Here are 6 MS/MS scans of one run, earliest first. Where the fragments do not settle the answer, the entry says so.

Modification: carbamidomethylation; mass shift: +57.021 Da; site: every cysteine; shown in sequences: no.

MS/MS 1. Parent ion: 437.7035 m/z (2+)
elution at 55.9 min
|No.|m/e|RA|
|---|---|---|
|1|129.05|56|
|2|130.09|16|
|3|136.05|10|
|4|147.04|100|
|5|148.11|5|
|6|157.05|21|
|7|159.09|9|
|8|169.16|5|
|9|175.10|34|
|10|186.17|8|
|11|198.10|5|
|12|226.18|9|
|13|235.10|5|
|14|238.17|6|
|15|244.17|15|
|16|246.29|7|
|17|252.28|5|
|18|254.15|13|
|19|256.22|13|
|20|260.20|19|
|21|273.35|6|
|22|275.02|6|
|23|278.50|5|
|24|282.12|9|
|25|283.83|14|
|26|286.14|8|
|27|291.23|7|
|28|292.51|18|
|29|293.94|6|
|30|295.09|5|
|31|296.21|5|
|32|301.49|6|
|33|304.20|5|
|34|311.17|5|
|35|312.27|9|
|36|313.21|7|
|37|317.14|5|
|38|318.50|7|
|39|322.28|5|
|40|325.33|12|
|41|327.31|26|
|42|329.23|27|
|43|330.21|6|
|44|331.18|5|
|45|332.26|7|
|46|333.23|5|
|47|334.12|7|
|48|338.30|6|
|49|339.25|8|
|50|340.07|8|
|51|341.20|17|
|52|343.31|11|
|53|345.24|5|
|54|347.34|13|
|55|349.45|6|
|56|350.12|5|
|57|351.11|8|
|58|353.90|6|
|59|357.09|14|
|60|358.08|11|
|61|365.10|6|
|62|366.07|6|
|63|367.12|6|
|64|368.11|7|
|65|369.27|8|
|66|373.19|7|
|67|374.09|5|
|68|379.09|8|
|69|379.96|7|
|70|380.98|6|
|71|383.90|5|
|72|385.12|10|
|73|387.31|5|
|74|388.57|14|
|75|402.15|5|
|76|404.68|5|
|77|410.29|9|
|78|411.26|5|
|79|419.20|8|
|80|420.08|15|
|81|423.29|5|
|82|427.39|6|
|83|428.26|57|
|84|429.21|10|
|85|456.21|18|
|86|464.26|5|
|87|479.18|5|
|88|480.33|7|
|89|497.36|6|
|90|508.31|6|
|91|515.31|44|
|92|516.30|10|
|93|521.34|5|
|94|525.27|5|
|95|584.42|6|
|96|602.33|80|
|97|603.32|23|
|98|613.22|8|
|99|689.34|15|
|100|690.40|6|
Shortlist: {"SSSS(+79.97)VSLK": "tentative, 60%", "SSS(+79.97)SVSLK": "doubtful, 20%", "SSSSVS(+79.97)LK": "doubtful, 15%"}
The fragments leave the site open.
Protein: Glycerol-3-phosphate dehydrogenase [NAD(+)] 1 (GPD1, Q00055); Taxon: Saccharomyces cerevisiae; Measured neutral mass: 873.392 Da
Interpreted peaks (first sequence): 260.20 -> y2 +LK; 347.34 -> y3 +S; 613.22 -> y5 +S(+79.97)V; 175.10 -> b2 +SS; 129.05 -> y1-18; 329.23 -> y3-18; 515.31 -> y5-98; 602.33 -> y6-98; 689.34 -> y7-98; 157.05 -> b2-18; 244.17 -> b3-18; 147.04 -> y1 or a2; 516.30 -> y5-98 13C; 603.32 -> y6-98 13C; 690.40 -> y7-98 13C

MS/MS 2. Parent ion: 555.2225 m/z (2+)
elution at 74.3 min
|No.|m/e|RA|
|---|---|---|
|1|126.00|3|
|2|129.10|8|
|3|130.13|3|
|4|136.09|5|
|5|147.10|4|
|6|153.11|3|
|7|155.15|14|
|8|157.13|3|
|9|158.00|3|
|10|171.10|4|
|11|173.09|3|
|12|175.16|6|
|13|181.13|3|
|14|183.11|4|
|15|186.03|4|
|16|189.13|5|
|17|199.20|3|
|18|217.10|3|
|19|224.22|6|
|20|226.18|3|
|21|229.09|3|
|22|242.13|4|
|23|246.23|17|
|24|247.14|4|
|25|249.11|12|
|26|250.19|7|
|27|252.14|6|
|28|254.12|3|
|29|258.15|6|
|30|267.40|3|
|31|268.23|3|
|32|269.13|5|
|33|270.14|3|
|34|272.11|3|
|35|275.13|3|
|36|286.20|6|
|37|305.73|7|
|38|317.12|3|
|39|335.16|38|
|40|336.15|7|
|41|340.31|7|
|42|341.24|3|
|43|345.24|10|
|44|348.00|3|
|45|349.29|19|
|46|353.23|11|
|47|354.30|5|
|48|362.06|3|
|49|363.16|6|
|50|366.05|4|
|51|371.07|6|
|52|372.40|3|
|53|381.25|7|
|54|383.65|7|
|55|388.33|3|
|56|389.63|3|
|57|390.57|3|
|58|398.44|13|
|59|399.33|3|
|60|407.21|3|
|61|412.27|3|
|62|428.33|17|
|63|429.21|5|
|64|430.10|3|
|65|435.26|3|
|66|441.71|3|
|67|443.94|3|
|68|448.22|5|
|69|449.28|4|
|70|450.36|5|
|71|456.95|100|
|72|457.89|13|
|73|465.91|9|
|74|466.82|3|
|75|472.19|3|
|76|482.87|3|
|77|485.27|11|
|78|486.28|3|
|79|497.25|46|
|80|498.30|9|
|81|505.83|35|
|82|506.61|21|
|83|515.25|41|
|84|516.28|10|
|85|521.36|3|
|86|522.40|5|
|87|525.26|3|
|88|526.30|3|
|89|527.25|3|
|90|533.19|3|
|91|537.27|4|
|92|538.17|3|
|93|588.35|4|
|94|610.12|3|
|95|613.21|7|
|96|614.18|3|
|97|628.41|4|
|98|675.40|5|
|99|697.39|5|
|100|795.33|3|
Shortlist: {"ESS(+79.97)IST(+79.97)VAR": "fairly confident, 85%", "ES(+79.97)SIST(+79.97)VAR": "doubtful, 10%"}
The fragments leave the site open.
Precursor mass error: +9.2 ppm; Protein: Defect at low temperature protein 1 (DLT1, Q04216); Taxon: Saccharomyces cerevisiae; Measured neutral mass: 1108.430 Da; Residues the ladder does not order: E1-S2, S3-I4
Interpreted peaks (first sequence): 175.16 -> y1 +R; 246.23 -> y2 +A; 345.24 -> y3 +V; 526.30 -> y4 +T(+79.97); 217.10 -> b2 +ES; 497.25 -> b4 +S(+79.97)I; 428.33 -> y4-98; 515.25 -> y5-98; 628.41 -> y6-98; 795.33 -> y7-98; 398.44 -> y7-98^2; 286.20 -> b3-98; 366.05 -> b3-18; 189.13 -> a2; 505.83 -> precursor-98^2; 429.21 -> y4-98 13C; 498.30 -> b4 13C; 516.28 -> y5-98 13C

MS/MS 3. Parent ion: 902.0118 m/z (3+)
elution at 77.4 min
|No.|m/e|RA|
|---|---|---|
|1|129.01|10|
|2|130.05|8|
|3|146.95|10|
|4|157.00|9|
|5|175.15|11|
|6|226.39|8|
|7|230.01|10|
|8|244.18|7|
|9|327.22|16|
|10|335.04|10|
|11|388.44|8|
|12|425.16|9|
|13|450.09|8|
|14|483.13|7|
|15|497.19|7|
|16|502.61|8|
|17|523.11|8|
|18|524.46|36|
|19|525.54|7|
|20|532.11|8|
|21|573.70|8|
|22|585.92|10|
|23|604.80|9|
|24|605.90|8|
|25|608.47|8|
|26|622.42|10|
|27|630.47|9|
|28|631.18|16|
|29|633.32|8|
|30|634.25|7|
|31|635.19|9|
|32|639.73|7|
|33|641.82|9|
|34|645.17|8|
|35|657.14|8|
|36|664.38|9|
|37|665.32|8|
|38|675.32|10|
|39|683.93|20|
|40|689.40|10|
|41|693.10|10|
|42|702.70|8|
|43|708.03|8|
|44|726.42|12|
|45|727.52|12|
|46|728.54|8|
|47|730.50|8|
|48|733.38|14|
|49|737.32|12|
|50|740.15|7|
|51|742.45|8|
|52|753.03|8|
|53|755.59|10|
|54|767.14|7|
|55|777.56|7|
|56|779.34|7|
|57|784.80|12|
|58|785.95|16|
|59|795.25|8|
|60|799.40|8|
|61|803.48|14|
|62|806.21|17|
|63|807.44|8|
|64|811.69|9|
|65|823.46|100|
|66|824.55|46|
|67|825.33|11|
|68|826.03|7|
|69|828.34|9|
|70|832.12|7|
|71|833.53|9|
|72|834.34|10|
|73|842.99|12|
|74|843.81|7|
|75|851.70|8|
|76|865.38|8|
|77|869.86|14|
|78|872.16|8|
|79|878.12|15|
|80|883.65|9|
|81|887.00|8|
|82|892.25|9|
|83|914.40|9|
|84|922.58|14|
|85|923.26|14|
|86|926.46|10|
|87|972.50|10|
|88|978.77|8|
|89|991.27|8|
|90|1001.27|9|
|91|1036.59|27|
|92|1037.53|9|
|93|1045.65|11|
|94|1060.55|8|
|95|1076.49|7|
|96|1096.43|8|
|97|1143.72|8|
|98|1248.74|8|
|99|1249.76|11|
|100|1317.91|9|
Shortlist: {"DADS(+79.97)HSDNDHDS(+79.97)PDNVPSDVHLR": "leaning, 70%", "DADSHS(+79.97)DNDHDS(+79.97)PDNVPSDVHLR": "doubtful, 25%"}
The fragments leave the site open.
Protein: PAB1-binding protein 2 (PBP2, P38151); Taxon: Saccharomyces cerevisiae; Measured neutral mass: 2703.014 Da
Interpreted peaks (first sequence): 175.15 -> y1 +R; 524.46 -> y4 +VHL; 726.42 -> y6 +SD; 823.46 -> y7 +P; 922.58 -> y8 +V; 1036.59 -> y9 +N; 1248.74 -> y11 +PD; 645.17 -> b11^2; 1076.49 -> b10-98; 842.99 -> b15-98^2 or y15-98^2; 525.54 -> y4 13C; 824.55 -> y7 13C; 1037.53 -> y9 13C

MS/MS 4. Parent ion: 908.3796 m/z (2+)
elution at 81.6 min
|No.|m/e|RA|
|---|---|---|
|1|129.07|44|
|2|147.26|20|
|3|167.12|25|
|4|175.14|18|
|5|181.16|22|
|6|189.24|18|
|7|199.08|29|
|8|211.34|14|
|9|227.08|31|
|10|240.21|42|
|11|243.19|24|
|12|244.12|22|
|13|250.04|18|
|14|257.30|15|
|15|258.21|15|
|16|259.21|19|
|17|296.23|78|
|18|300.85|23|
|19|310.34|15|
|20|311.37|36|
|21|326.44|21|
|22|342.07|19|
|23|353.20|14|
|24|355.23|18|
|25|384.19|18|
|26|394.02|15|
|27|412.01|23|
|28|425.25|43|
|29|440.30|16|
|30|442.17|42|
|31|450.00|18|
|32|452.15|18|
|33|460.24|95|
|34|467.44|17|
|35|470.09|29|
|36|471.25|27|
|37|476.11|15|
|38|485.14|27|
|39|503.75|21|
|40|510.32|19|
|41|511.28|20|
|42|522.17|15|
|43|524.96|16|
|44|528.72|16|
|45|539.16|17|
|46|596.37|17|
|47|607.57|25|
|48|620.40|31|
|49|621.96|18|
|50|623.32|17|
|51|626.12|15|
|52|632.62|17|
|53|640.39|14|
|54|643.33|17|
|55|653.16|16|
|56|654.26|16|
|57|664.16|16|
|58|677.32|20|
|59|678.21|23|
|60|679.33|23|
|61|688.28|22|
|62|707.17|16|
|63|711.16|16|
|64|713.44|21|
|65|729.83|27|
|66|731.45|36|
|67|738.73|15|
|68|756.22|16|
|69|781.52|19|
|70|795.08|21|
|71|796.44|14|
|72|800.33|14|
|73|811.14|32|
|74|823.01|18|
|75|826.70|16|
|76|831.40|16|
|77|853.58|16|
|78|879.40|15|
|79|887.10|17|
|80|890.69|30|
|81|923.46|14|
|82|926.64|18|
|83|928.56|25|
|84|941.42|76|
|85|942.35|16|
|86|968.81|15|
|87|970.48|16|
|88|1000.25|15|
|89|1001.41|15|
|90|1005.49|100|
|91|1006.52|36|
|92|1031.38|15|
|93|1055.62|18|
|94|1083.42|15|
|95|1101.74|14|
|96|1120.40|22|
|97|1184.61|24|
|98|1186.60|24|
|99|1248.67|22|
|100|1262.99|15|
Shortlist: {"SSS(+79.97)PEENPITSM(+15.99)PSEK": "leaning, 80%", "S(+79.97)SSPEENPITSM(+15.99)PSEK": "doubtful, 10%", "SS(+79.97)SPEENPITSM(+15.99)PSEK": "doubtful, 5%"}
The fragments leave the site open.
Protein: BEM1-interacting protein 2 (BOI2, P39969); Taxon: Saccharomyces cerevisiae; Measured neutral mass: 1814.745 Da
Interpreted peaks (first sequence): 460.24 -> y4; 1005.49 -> y9; 1248.67 -> y11 +EN; 175.14 -> b2 +SS; 342.07 -> b3 +S(+79.97); 811.14 -> b7; 129.07 -> y1-18; 677.32 -> y6-17; 470.09 -> b5-98; 923.46 -> b9-98; 147.26 -> y1 or a2; 1006.52 -> y9 13C

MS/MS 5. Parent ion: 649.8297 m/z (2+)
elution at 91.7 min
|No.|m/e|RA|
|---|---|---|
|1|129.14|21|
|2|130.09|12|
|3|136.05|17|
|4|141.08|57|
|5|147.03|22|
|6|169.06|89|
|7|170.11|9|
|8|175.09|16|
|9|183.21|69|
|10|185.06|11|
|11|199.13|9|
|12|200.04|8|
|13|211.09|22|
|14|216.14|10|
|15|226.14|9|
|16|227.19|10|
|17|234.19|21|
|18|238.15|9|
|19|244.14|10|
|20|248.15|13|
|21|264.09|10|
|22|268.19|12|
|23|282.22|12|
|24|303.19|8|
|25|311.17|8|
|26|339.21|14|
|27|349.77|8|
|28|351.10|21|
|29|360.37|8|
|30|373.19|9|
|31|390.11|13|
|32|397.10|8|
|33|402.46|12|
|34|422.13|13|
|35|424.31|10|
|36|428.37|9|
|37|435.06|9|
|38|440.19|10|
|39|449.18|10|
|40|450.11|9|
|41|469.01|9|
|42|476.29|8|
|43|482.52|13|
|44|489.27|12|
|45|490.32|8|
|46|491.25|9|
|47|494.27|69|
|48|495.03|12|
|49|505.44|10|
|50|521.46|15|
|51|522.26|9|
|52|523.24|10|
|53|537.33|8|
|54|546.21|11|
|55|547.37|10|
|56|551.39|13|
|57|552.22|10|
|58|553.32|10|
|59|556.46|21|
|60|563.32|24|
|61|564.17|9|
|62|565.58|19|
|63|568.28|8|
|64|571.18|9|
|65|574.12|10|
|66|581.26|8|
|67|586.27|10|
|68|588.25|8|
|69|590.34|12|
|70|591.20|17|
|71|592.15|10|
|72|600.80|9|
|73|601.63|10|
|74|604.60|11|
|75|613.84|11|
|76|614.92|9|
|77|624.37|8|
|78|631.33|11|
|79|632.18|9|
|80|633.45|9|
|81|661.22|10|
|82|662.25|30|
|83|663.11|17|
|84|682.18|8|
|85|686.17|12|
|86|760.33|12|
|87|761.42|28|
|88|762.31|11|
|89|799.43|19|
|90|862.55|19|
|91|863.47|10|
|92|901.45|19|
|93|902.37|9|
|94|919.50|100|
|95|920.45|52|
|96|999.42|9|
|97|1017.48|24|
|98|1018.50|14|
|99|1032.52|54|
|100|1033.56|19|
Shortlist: {"APIGTVVS(+79.97)PYSK": "confident, 99%"}
Precursor mass error: +9.9 ppm; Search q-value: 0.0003; Protein: Protein SMY2 (SMY2, P32909); Taxon: Saccharomyces cerevisiae; Measured neutral mass: 1297.645 Da; Residues the ladder does not order: A1-P2, P9-Y10
Interpreted peaks: 147.03 -> y1 +K; 234.19 -> y2 +S; 494.27 -> y4 +PY; 661.22 -> y5 +S(+79.97); 760.33 -> y6 +V; 1017.48 -> y9 +GTV; 169.06 -> b2 +AP; 282.22 -> b3 +I; 339.21 -> b4 +G; 440.19 -> b5 +T; 129.14 -> y1-18; 216.14 -> y2-18; 476.29 -> y4-18; 563.32 -> y5-98; 761.42 -> y7-98; 862.55 -> y8-98; 919.50 -> y9-98; 999.42 -> y9-18; 1032.52 -> y10-98; 264.09 -> b3-18; 141.08 -> a2; 311.17 -> a4; 600.80 -> precursor-98^2; 136.05 -> immonium Y; 564.17 -> y5-98 13C; 762.31 -> y7-98 13C; 863.47 -> y8-98 13C; 920.45 -> y9-98 13C; 1018.50 -> y9 13C; 1033.56 -> y10-98 13C

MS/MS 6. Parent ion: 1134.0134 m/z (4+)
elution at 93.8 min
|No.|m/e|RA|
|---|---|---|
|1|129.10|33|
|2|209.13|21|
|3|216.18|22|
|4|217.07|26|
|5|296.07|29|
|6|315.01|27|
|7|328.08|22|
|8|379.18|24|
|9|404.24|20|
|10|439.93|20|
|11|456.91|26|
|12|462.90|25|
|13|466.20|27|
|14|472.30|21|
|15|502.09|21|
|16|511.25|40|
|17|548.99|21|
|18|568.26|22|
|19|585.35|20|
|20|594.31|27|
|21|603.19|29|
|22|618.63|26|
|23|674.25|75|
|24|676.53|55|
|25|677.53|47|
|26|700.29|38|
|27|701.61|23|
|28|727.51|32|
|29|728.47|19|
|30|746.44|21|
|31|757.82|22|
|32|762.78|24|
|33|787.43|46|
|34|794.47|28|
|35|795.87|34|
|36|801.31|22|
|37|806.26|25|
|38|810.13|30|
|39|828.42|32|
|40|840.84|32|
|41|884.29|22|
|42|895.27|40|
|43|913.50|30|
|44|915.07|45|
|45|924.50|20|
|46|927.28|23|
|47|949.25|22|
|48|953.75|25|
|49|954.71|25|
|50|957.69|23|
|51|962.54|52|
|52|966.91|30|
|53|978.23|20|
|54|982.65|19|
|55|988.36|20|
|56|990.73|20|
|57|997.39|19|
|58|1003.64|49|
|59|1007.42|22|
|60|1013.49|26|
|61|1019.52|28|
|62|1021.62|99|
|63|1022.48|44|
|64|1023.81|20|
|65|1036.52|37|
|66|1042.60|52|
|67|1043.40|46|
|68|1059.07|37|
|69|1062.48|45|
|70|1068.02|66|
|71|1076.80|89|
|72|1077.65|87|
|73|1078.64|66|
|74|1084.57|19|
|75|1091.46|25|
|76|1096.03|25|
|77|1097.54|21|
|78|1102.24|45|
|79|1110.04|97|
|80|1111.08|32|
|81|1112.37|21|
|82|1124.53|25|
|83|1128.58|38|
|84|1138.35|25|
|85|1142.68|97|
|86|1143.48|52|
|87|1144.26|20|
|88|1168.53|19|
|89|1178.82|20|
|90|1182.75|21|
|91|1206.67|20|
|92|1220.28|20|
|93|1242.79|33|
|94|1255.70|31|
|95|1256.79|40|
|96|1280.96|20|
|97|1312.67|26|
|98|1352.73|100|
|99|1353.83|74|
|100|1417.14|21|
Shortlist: {"(+42.01)-S(+79.97)DTEKDKDVPM(+15.99)VDSHEATEEPPTTSTNTPSFPHLAQEQAK": "tentative, 50%", "(+42.01)-SDT(+79.97)EKDKDVPM(+15.99)VDSHEATEEPPTTSTNTPSFPHLAQEQAK": "tentative, 50%"}
The fragments leave the site open.
Protein: Chromatin structure-remodeling complex protein RSC8 (RSC8, P43609); Taxon: Saccharomyces cerevisiae; Measured neutral mass: 4532.024 Da
Interpreted peaks (first sequence): 603.19 -> y5; 674.25 -> y6 +A; 787.43 -> y7 +L; 924.50 -> y8 +H; 462.90 -> y8^2; 1021.62 -> y9 +P; 511.25 -> y9^2; 1168.53 -> y10 +F; 1255.70 -> y11 +S; 1352.73 -> y12 +P; 727.51 -> y13^2 +T; 1076.80 -> y20^2; 1062.48 -> b18^2; 129.10 -> y1-18; 700.29 -> b6-98; 828.42 -> b7-98; 472.30 -> b8-98^2; 1142.68 -> b20-98^2; 328.08 -> b3-98 or y3-18; 585.35 -> b5-98 or y5-18; 794.47 -> b14-98^2 or b21-98^3; 1013.49 -> b18-98^2 or a8; 1022.48 -> y9 13C; 1353.83 -> y12 13C

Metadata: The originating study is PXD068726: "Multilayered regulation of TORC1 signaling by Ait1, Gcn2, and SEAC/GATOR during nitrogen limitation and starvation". The sample originates from Saccharomyces cerevisiae. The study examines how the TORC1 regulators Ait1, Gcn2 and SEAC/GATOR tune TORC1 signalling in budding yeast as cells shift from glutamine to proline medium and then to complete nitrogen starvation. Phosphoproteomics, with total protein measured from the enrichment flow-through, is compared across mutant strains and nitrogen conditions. Peptides were produced with trypsin as the protease. Measured on Orbitrap Fusion Lumos. Fragment tolerance: 0.5 m/z.